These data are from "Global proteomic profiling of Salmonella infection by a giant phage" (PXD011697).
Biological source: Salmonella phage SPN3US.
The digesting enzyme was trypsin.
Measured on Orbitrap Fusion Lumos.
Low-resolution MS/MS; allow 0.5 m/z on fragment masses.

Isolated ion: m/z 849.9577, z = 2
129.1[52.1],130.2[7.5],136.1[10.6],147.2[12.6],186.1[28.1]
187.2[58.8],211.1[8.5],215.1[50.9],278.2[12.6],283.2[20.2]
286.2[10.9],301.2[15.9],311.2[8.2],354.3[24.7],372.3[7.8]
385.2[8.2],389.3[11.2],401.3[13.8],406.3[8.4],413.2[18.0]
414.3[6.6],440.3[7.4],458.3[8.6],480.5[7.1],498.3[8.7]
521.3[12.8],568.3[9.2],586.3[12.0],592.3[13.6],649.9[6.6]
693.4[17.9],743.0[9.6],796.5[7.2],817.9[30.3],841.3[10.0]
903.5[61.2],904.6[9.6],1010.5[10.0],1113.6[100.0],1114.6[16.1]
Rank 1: TLADGKPLPLTADQMK, 99%
Mods: none
Formula: C74H127N19O24S
Calculated monoisotopic mass: 1697.9022 Da
Mass error: -0.8 ppm
Share of listed intensity explained: 71%
Cleavages seen: 12 of 15
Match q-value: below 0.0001
Observed mass: 1697.901 Da
Stretches of unproven order: T1-L2, P7-L8, P9-L10
Assignments:
  1113.6 y10
  903.5 y8
  187.2 a2
  129.1 y1-H2O
  215.1 b2
  693.4 y6
  1114.6 y10 isotope
  401.3 b4
  592.3 y5
  521.3 y4
  147.2 y1
  278.2 y2
  586.3 b6
  389.3 y3-NH3
  286.2 b3
  841.3 prec-H2O(2+)
  904.6 y8 isotope
  743.0 y14(2+)
  568.3 b6-H2O
  458.3 b5
  406.3 y3
  440.3 b5-H2O
  796.5 b8
  649.9 y12(2+)